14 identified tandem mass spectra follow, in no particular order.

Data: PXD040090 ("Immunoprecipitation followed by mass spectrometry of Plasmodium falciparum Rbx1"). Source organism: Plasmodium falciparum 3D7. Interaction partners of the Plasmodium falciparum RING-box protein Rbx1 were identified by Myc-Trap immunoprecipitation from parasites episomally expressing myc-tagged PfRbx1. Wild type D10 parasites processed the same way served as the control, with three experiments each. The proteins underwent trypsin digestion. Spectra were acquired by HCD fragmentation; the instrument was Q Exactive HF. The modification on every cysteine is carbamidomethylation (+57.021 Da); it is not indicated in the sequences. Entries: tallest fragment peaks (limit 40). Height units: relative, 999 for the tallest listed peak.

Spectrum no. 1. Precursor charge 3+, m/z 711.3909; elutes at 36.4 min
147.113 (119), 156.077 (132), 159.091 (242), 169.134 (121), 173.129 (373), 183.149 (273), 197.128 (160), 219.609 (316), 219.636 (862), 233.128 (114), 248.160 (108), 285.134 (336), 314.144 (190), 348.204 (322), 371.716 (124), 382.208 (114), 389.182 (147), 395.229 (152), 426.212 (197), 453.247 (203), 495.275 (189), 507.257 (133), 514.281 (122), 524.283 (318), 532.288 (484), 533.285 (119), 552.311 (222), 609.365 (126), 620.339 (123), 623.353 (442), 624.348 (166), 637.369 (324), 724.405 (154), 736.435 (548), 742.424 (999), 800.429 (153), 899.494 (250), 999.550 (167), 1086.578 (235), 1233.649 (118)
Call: VPIGGQALYFSGSIPLHFTK (confidence 98%)
Monoisotopic mass: 2131.1466 Da | Protein match: 1-acyl-sn-glycerol-3-phosphate acyltransferase, putative (PF3D7_1444300, Q8IL28)
Labelled peaks:
y1 147.113
y2 248.160
y3 395.229
y4 532.288
y6 742.424
y6^2 371.716
y9 999.550
y10 1086.578
y11 1233.649
b2 197.128
b6 552.311
b7 623.353
b8 736.435
b9 899.494
y4-H2O 514.281
y6-H2O 724.405
a2 169.134
HF internal 285.134
GGQA internal 314.144
PLH internal 348.204
PIGGQ internal 453.247
PLHF internal 495.275
PIGGQA internal 524.283

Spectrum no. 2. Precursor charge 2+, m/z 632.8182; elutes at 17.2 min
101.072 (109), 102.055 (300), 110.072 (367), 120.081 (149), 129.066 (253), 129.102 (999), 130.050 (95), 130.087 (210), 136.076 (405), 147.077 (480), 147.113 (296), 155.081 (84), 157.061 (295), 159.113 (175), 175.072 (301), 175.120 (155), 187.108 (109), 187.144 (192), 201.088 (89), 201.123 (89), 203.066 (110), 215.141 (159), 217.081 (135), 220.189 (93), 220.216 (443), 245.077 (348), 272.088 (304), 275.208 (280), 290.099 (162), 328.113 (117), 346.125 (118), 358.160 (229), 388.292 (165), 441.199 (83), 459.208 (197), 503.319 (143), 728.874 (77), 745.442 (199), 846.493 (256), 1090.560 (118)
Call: SSDETLEDIKK (confidence 99%)
Monoisotopic mass: 1263.6194 Da | Protein match: 26S proteasome regulatory subunit RPN11, putative (PF3D7_1368100, Q8ID28)
Labelled peaks:
y1 147.113
y2 275.208
y3 388.292
y4 503.319
y6 745.442
y7 846.493
y9 1090.560
b2 175.072
b3 290.099
y1-H2O 129.102
y1-NH3 130.087
b2-H2O 157.061
b3-H2O 272.088
a2 147.077
DET-H2O internal 328.113
DET internal 346.125
LED internal 358.160
DETL internal 459.208
Imm-E 102.055

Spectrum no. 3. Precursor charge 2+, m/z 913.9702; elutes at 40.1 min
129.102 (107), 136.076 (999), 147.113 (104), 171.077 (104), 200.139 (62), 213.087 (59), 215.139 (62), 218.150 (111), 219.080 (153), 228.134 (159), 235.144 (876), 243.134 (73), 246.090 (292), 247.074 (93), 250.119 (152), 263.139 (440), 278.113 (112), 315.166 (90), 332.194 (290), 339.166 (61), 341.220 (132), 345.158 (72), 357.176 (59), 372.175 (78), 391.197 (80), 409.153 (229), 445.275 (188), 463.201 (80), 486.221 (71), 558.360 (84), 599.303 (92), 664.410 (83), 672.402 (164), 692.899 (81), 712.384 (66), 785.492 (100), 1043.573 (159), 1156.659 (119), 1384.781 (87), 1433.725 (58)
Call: YVMNYLEEINLLNAK (confidence 99%)
Monoisotopic mass: 1825.9284 Da | Protein match: Rhoptry neck protein 3 (PF3D7_1252100, Q8I4R5)
Labelled peaks:
y1 147.113
y2 218.150
y3 332.194
y4 445.275
y5 558.360
y6 672.402
y7 785.492
y9 1043.573
y10 1156.659
b2 263.139
y1-H2O 129.102
y2-H2O 200.139
y3-NH3 315.166
a2 235.144
LE-CO internal 215.139
IN internal 228.134
LE internal 243.134
MN internal 246.090
NY-CO internal 250.119
NY internal 278.113
EIN-H2O internal 339.166
INL internal 341.220
VMN internal 345.158
EIN internal 357.176
LEE internal 372.175
NYL internal 391.197
MNY internal 409.153
EEIN internal 486.221
Imm-Y 136.076

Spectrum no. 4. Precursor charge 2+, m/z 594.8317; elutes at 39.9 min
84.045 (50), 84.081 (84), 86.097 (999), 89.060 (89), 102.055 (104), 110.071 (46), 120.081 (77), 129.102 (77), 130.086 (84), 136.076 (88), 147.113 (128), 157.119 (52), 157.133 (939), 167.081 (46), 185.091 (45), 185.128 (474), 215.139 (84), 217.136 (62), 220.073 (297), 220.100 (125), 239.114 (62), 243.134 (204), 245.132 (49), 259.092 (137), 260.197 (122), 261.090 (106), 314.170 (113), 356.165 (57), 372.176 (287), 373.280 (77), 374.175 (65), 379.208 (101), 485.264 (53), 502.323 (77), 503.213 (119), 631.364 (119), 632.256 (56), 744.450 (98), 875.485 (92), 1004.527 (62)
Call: ALEMIEELLK (confidence 99%)
Monoisotopic mass: 1187.6472 Da | Protein match: PRE-binding protein (PF3D7_1011800, Q8IJS7)
Labelled peaks:
y1 147.113
y2 260.197
y3 373.280
y4 502.323
y5 631.364
y6 744.450
y7 875.485
y8 1004.527
b2 185.128
b3 314.170
y1-H2O 129.102
y1-NH3 130.086
a2 157.133
LE-CO internal 215.139
MI-CO internal 217.136
LE internal 243.134
MI internal 245.132
EE internal 259.092
EM internal 261.090
LEM-H2O internal 356.165
IEE internal 372.176
LEM internal 374.175
EMIE internal 503.213
Imm-E-H2O 84.045
Imm-K-NH3 84.081
Imm-L/I 86.097
Imm-E 102.055

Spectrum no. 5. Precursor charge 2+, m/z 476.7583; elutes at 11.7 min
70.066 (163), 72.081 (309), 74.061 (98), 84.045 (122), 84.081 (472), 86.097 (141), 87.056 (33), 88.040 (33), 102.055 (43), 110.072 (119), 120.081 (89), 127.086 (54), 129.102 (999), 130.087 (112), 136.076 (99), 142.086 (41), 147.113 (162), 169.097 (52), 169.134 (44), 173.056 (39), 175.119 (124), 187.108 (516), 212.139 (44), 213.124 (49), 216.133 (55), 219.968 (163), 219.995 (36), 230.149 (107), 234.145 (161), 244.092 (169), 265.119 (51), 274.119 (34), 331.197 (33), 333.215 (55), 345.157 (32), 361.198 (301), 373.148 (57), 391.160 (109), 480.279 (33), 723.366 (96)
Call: TKENFVSK (confidence 99%)
Monoisotopic mass: 951.5025 Da | Protein match: 60S ribosomal protein L10, putative (PF3D7_1414300, Q8ILV2)
Labelled peaks:
y1 147.113
y2 234.145
y3 333.215
y4 480.279
y6 723.366
b2 230.149
y1-H2O 129.102
y1-NH3 130.087
y2-H2O 216.133
b2-H2O 212.139
b2-NH3 213.124
a1 74.061
a3 331.197
ENF-H2O internal 373.148
ENF internal 391.160
Imm-V 72.081
Imm-E-H2O 84.045
Imm-K-NH3 84.081
Imm-N 87.056
Imm-E 102.055
Imm-F 120.081

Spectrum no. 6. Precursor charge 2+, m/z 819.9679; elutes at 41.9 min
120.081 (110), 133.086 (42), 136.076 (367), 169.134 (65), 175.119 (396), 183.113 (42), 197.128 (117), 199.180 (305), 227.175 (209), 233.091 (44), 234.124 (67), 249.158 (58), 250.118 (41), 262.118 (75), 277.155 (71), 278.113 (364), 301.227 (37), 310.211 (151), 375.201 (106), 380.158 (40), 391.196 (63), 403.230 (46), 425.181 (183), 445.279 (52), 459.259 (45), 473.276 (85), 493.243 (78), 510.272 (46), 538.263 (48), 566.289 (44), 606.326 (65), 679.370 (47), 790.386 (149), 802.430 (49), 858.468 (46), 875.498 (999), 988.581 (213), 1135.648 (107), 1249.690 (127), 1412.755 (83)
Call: LLYNFIPVLYIDR (confidence 99%)
Monoisotopic mass: 1637.9181 Da | Protein match: Rhoptry protein ROP14 (PF3D7_0613300, C6KSX6)
Labelled peaks:
y1 175.119
y3 403.230
y4 566.289
y5 679.370
y7 875.498
y8 988.581
y9 1135.648
y10 1249.690
y11 1412.755
b2 227.175
y7-NH3 858.468
a2 199.180
PV-CO internal 169.134
PV internal 197.128
NF-CO internal 234.124
LY-CO internal 249.158
YN-CO internal 250.118
NF internal 262.118
LY internal 277.155
YN internal 278.113
IPV internal 310.211
NFI internal 375.201
LYN internal 391.196
YNF internal 425.181
PVLY internal 473.276
LYNF internal 538.263
Imm-F 120.081
Imm-Y 136.076

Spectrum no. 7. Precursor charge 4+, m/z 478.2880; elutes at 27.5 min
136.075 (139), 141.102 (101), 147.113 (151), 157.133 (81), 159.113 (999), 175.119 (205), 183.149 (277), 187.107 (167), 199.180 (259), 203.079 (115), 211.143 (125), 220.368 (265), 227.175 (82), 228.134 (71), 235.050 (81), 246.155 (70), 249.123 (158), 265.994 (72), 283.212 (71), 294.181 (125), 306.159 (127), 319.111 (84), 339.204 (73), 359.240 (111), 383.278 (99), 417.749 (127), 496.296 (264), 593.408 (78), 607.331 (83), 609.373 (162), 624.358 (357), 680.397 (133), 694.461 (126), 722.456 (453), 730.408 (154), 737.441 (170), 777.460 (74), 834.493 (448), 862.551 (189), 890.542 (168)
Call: SVILRPLEPAPIQHLAR (confidence 99%)
Monoisotopic mass: 1909.1262 Da | Protein match: U5 small nuclear ribonucleoprotein component, putative (PF3D7_1003800, Q8IJZ9)
Labelled peaks:
y1 175.119
y2 246.155
y3 359.240
y4 496.296
y5 624.358
y6 737.441
y7 834.493
y7^2 417.749
b2 187.107
y5-NH3 607.331
b8-H2O 890.542
a2 159.113
PL-CO internal 183.149
IL-CO internal 199.180
PL internal 211.143
IL internal 227.175
PIQ internal 339.204
ILR internal 383.278

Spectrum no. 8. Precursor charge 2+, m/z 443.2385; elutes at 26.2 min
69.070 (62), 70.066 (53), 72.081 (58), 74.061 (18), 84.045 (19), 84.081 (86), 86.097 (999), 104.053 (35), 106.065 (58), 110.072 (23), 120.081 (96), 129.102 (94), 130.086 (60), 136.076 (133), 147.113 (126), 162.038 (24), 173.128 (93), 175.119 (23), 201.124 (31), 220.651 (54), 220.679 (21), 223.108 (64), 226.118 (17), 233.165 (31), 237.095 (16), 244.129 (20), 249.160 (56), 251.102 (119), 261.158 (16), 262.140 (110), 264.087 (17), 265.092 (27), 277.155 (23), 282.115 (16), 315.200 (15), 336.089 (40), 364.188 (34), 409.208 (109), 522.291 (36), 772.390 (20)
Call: ISYIFDK (confidence 99%)
Monoisotopic mass: 884.4644 Da | Protein match: Ubiquitin carboxyl-terminal hydrolase 2, putative (PF3D7_0516700, Q8I3U1)
Labelled peaks:
y1 147.113
y2 262.140
y3 409.208
y4 522.291
y6 772.390
b2 201.124
b3 364.188
y1-H2O 129.102
y1-NH3 130.086
y2-H2O 244.129
a2 173.128
SY-CO internal 223.108
IF-CO internal 233.165
YI-CO internal 249.160
SY internal 251.102
IF internal 261.158
YI internal 277.155
Imm-K-NH3 84.081
Imm-L/I 86.097
Imm-F 120.081
Imm-Y 136.076

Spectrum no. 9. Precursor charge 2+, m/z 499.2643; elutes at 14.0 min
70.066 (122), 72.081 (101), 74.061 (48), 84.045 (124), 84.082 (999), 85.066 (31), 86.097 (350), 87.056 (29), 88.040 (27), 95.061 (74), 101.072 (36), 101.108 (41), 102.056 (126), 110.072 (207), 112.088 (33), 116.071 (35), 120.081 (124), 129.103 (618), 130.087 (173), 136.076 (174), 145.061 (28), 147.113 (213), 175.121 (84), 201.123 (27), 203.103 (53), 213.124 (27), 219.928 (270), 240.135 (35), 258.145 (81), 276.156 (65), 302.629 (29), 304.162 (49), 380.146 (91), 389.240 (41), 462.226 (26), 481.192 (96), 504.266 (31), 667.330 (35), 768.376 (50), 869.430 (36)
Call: KTTYDIEK (confidence 99%)
Monoisotopic mass: 996.5128 Da | Protein match: ATP-dependent RNA helicase, putative (PF3D7_0602100, C6KSM1)
Labelled peaks:
y1 147.113
y2 276.156
y3 389.240
y4 504.266
y5 667.330
y6 768.376
y7 869.430
y1-H2O 129.103
y1-NH3 130.087
y2-H2O 258.145
b2-NH3 213.124
a1 101.108
TYD internal 380.146
TTYD internal 481.192
Imm-T 74.061
Imm-E-H2O 84.045
Imm-K-NH3 84.082
Imm-L/I 86.097
Imm-D 88.040
Imm-E 102.056
Imm-Y 136.076

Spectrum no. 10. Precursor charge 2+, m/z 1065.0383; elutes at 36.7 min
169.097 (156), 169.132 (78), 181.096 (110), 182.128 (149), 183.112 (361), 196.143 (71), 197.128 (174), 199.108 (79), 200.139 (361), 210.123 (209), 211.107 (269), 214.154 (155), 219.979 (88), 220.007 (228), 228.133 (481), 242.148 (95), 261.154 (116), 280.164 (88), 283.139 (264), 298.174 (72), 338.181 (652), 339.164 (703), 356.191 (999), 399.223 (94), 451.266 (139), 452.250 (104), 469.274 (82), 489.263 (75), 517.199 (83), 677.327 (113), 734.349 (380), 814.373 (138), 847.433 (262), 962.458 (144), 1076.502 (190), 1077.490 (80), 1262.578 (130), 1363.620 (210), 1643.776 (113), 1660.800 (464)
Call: QVQIPTVTWNDIGGMNEVK (confidence 99%)
Monoisotopic mass: 2128.0623 Da | Protein match: Putative cell division cycle ATPase (PF07_0047, P46468)
Labelled peaks:
y4 489.263
y6 677.327
y7 734.349
y8 847.433
y9 962.458
y10 1076.502
y11 1262.578
y12 1363.620
y15 1660.800
b2 228.133
b3 356.191
b4 469.274
y15-NH3 1643.776
b2-H2O 210.123
b2-NH3 211.107
b3-H2O 338.181
b3-NH3 339.164
b4-H2O 451.266
b4-NH3 452.250
a2 200.139
PT-H2O internal 181.096
PT internal 199.108
QI-CO internal 214.154
QI internal 242.148
PTV-H2O internal 280.164
PTV internal 298.174
PTVT internal 399.223
TWND internal 517.199

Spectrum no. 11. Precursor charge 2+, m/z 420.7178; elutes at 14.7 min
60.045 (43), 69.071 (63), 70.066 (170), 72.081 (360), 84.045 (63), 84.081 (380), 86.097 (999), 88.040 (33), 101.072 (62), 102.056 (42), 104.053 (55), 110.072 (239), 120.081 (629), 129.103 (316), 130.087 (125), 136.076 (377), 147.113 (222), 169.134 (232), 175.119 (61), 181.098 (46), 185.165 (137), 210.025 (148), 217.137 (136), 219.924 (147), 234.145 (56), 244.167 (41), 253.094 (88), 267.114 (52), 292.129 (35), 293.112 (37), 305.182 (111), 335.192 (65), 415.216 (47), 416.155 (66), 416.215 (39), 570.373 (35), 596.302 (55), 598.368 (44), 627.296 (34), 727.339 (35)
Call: IMYQSAK (confidence 95%)
Monoisotopic mass: 839.4211 Da | Protein match: Endoplasmin, putative (PF3D7_1222300, Q8I0V4)
Labelled peaks:
y1 147.113
y3 305.182
y5 596.302
y6 727.339
y1-H2O 129.103
y1-NH3 130.087
y4-NH3 416.215
a2 217.137
Imm-S 60.045
Imm-Q-NH3 84.045
Imm-K-NH3 84.081
Imm-L/I 86.097
Imm-Q 101.072
Imm-M 104.053
Imm-Y 136.076

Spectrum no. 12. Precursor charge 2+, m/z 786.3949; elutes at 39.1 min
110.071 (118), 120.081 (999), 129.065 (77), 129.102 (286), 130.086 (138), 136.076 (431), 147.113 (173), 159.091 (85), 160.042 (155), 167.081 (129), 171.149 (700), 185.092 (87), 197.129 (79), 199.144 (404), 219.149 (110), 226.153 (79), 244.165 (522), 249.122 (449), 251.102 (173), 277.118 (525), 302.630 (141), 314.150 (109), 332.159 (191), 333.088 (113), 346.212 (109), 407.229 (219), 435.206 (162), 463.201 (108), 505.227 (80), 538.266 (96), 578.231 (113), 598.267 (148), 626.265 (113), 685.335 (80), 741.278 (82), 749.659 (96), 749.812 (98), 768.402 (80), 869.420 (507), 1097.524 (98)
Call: VVFELDPSFMYPK (confidence 99%)
Monoisotopic mass: 1570.7742 Da | Protein match: YEATS domain-containing protein, putative (PF3D7_0807000, C0H4S5)
Labelled peaks:
y1 147.113
y2 244.165
y3 407.229
y4 538.266
y5 685.335
y7 869.420
y9 1097.524
b2 199.144
b3 346.212
y1-H2O 129.102
y1-NH3 130.086
y2-H2O 226.153
a2 171.149
PS-H2O internal 167.081
PS internal 185.092
FE-CO internal 249.122
FE internal 277.118
PSF-H2O internal 314.150
PSF internal 332.159
PSFM internal 463.201
FELD internal 505.227
PSFMY internal 626.265
Imm-F 120.081
Imm-Y 136.076

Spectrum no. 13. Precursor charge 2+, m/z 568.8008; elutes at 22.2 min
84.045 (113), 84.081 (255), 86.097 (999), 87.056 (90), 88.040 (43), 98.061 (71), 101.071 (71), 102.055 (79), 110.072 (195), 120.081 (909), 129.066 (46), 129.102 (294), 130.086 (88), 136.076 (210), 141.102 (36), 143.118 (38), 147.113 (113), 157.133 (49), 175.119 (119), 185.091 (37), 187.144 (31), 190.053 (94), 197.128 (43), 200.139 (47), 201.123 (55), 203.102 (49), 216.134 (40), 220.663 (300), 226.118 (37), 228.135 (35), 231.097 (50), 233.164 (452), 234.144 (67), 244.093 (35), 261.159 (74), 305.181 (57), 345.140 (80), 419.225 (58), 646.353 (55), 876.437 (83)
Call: FITENLNASK (confidence 99%)
Monoisotopic mass: 1135.5873 Da | Protein match: Rhoptry neck protein 5 (PF3D7_0817700, C0H4V4)
Labelled peaks:
y1 147.113
y2 234.144
y3 305.181
y4 419.225
y6 646.353
y8 876.437
b2 261.159
y1-H2O 129.102
y1-NH3 130.086
y2-H2O 216.134
a2 233.164
NL-CO internal 200.139
TE-CO internal 203.102
NL internal 228.135
TE internal 231.097
EN internal 244.093
TEN internal 345.140
Imm-E-H2O 84.045
Imm-K-NH3 84.081
Imm-L/I 86.097
Imm-N 87.056
Imm-E 102.055
Imm-F 120.081

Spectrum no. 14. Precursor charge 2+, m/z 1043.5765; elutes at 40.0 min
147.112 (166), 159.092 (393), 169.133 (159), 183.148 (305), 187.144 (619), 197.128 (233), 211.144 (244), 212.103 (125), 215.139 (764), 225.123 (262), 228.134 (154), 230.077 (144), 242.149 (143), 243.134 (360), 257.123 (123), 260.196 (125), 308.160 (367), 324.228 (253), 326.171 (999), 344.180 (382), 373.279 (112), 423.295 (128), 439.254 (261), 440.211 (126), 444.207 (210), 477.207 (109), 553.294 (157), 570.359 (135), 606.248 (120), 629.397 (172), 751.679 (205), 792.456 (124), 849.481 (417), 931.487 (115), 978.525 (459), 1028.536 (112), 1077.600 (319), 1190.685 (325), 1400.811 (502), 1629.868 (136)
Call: EITINDPILVEGYQQIIK (confidence 99%)
Monoisotopic mass: 2085.1358 Da | Protein match: ATP-dependent RNA helicase, putative (PF3D7_0602100, C6KSM1)
Labelled peaks:
y1 147.112
y2 260.196
y3 373.279
y5 629.397
y6 792.456
y7 849.481
y8 978.525
y9 1077.600
y10 1190.685
y12 1400.811
y14 1629.868
b2 243.134
b3 344.180
b2-H2O 225.123
b3-H2O 326.171
b4-H2O 439.254
b5-H2O 553.294
a2 215.139
PI-CO internal 183.148
PI internal 211.144
IN internal 228.134
ND internal 230.077
QI internal 242.149
QQ internal 257.123
PIL internal 324.228
PILV internal 423.295
INDP internal 440.211
TIND internal 444.207
GYQQ internal 477.207